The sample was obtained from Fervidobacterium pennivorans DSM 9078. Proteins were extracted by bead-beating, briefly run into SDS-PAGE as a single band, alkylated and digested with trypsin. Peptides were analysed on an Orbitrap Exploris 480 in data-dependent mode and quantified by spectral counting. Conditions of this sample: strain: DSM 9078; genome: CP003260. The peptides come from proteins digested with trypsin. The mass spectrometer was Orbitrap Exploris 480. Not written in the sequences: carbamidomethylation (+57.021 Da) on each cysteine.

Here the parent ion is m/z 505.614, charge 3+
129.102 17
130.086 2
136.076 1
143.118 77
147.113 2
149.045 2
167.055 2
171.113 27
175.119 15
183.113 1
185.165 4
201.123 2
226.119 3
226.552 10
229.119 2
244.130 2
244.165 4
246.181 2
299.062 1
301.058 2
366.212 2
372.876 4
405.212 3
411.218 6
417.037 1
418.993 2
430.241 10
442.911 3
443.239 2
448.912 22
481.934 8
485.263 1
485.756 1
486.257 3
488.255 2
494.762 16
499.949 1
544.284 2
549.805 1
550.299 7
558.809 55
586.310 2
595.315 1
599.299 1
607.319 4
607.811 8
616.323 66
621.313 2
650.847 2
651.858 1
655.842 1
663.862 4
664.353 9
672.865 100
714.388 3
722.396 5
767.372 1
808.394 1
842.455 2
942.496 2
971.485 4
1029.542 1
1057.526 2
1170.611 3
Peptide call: AVLDKEQGLRTER
Match confidence: very high
Modified residues: none
Chemical formula: C63H111N21O22
Backbone bonds with an ion: 9 of 12
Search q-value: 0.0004
From protein: Phosphotransacetylase (Ferpe_2063, H9UF16)
Protein positions: 103-115
Neutral mass: 1513.820 Da
Residues the ladder does not order: G8-R10, T11-E12
Matched peaks:
129.102 17 n/a
130.086 2 n/a
136.076 1 n/a
143.118 77 a2
147.113 2 n/a
149.045 2 n/a
167.055 2 n/a
171.113 27 b2
175.119 15 y1
183.113 1 n/a
185.165 4 n/a
201.123 2 internal-LD-CO
226.119 3 n/a
226.552 10 n/a
229.119 2 internal-LD
244.130 2 internal-DK
244.165 4 n/a
246.181 2 n/a
299.062 1 n/a
301.058 2 n/a
366.212 2 y6++
372.876 4 n/a
405.212 3 y3
411.218 6 y10+++
417.037 1 n/a
418.993 2 n/a
430.241 10 y7++
442.911 3 n/a
443.239 2 n/a
448.912 22 y11+++
481.934 8 y12+++
485.263 1 n/a
485.756 1 y8-H2O++
486.257 3 internal-LDKE
488.255 2 n/a
494.762 16 y8++
499.949 1 n/a
544.284 2 y4-NH3
549.805 1 y9-H2O++
550.299 7 y9-NH3++
558.809 55 y9++
586.310 2 n/a
595.315 1 n/a
599.299 1 n/a
607.319 4 y10-H2O++
607.811 8 y10-NH3++
616.323 66 y10++
621.313 2 n/a
650.847 2 n/a
651.858 1 n/a
655.842 1 n/a
663.862 4 y11-H2O++
664.353 9 y11-NH3++
672.865 100 y11++
714.388 3 y6-NH3
722.396 5 y12++
767.372 1 n/a
808.394 1 n/a
842.455 2 y7-NH3
942.496 2 n/a
971.485 4 y8-NH3
1029.542 1 n/a
1057.526 2 n/a
1170.611 3 n/a